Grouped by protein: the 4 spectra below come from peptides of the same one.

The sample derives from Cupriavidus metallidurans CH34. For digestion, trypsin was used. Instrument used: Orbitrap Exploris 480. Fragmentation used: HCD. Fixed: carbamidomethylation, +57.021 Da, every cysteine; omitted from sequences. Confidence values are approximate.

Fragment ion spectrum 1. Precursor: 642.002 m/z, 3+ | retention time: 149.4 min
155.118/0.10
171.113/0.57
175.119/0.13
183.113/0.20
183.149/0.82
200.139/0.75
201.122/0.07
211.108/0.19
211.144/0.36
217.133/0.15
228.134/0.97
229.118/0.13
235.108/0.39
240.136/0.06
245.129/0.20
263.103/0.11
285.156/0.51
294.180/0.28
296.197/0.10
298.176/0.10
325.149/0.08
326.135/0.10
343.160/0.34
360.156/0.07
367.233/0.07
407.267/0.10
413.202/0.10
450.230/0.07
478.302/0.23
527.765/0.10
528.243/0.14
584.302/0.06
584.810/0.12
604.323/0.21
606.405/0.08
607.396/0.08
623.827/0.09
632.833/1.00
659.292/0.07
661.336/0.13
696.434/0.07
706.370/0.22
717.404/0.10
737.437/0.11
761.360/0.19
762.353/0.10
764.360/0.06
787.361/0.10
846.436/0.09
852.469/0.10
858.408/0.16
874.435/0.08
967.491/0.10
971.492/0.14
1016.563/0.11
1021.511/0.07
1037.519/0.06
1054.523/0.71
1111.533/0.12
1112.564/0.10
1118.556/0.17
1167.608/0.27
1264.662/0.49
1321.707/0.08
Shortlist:
1. GLNLDFPLSDDMKALFK - 0.99
Fragment ions: 171.113 -> b2, 285.156 -> b3, 294.180 -> y2, 298.176 -> int. PLS, 343.160 -> int. NLD, 360.156 -> int. DFP, 407.267 -> y3, 413.202 -> int. PLSD, 478.302 -> y4, 527.765 -> y9^2, 584.302 -> y10^2, 623.827 -> y11-H2O^2, 632.833 -> y11^2, 706.370 -> y12^2, 737.437 -> y6, 852.469 -> y7, 967.491 -> y8, 1054.523 -> y9, 1167.608 -> y10, 1264.662 -> y11

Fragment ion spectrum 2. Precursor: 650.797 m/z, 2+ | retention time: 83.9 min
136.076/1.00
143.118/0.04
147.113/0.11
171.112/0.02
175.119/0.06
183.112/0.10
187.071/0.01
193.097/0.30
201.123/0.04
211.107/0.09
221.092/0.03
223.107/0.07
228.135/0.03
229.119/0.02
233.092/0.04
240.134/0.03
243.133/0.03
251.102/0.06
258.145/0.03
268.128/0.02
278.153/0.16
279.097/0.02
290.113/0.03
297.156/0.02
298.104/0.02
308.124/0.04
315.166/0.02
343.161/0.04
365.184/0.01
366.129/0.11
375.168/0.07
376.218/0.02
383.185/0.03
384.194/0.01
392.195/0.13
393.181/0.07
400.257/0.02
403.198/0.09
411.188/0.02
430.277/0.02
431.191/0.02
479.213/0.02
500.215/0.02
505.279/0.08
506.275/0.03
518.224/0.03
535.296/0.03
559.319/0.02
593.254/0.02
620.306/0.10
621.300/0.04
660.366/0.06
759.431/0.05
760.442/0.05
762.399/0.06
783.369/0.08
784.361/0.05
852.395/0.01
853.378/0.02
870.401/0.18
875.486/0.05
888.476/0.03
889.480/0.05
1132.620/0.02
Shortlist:
1. [Gln->pyro-Glu]-QVGYSYDINMK - 0.99
Fragment ions: 136.076 -> imm(Y), 147.113 -> y1, 183.112 -> a2, 193.097 -> b2-H2O, 201.123 -> int. DI-CO, 211.107 -> b2, 221.092 -> int. GY, 228.135 -> int. IN, 229.119 -> int. DI, 240.134 -> a3, 251.102 -> b3-NH3, 268.128 -> b3, 278.153 -> y2, 279.097 -> int. YD, 290.113 -> int. GYS-H2O, 308.124 -> int. GYS, 343.161 -> int. DIN, 366.129 -> int. SYD, 375.168 -> y3-NH3, 383.185 -> y6-H2O^2, 392.195 -> y3, 403.198 -> a4, 431.191 -> b4, 479.213 -> int. SYDI, 500.215 -> b5-H2O, 505.279 -> y4, 518.224 -> b5, 620.306 -> y5, 783.369 -> y6, 852.395 -> y7-H2O, 853.378 -> y7-NH3, 870.401 -> y7

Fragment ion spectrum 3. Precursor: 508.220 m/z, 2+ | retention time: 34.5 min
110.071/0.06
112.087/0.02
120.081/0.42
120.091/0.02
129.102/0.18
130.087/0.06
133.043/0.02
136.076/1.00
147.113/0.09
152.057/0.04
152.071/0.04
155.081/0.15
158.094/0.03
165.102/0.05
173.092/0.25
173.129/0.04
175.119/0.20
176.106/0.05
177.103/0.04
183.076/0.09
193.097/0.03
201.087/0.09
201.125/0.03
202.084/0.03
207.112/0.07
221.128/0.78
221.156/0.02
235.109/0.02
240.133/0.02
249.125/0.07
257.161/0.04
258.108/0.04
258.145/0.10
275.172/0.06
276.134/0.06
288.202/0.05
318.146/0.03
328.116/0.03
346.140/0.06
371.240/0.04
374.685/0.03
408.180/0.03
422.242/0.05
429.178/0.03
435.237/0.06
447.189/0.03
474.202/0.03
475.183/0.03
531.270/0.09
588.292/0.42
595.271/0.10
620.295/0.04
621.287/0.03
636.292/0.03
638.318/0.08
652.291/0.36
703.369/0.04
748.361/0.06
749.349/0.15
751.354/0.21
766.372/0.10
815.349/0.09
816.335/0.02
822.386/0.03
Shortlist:
1. EAYGCM[Oxidation]IR - 0.99
Fragment ions: 112.087 -> imm(R-NH3), 133.043 -> imm(C(cam)), 136.076 -> imm(Y), 158.094 -> y1-NH3, 173.092 -> a2, 175.119 -> y1, 183.076 -> b2-H2O, 201.087 -> b2, 288.202 -> y2, 346.140 -> b3-H2O, 371.240 -> y3-CH4SO, 408.180 -> y6^2, 435.237 -> y3, 531.270 -> y4-CH4SO, 588.292 -> y5-CH4SO, 595.271 -> y4, 652.291 -> y5, 751.354 -> y6-CH4SO, 815.349 -> y6, 822.386 -> y7-CH4SO

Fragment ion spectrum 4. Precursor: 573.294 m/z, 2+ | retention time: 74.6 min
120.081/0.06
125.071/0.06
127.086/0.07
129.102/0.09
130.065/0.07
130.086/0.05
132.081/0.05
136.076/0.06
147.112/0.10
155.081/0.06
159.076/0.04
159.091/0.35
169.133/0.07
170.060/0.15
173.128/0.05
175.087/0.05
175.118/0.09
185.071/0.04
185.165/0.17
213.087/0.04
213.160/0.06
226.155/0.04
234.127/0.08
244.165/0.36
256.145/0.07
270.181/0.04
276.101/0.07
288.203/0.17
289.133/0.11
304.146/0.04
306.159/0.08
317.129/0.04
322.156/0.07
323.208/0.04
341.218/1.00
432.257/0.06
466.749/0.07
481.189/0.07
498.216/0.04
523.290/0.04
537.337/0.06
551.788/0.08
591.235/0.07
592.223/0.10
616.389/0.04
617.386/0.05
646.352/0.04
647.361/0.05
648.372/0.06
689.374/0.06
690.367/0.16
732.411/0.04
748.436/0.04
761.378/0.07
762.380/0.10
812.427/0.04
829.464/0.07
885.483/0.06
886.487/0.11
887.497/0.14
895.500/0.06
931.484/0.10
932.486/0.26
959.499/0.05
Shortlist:
1. WFM[Oxidation]QPVPPK - 0.99
Fragment ions: 120.081 -> imm(F), 129.102 -> y1-H2O, 130.086 -> y1-NH3, 147.112 -> y1, 159.091 -> imm(W), 226.155 -> y2-H2O, 244.165 -> y2, 306.159 -> a2, 323.208 -> y3-H2O, 341.218 -> y3, 481.189 -> b3, 537.337 -> y5, 591.235 -> b4-H2O, 592.223 -> b4-NH3, 648.372 -> y6-NH3, 748.436 -> y7-CH4SO, 812.427 -> y7, 895.500 -> y8-CH4SO, 959.499 -> y8

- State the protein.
  Glutamate and aspartate transporter subunit periplasmic-binding component of ABC superfamily (gltI, Q1LRE1).

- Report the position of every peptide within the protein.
  QVGYSYDINMK (59-69), EAYGCMIR (229-236), WFMQPVPPK (266-274), GLNLDFPLSDDMKALFK (275-291).

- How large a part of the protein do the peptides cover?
  Coverage = 45/299 residues = 15%.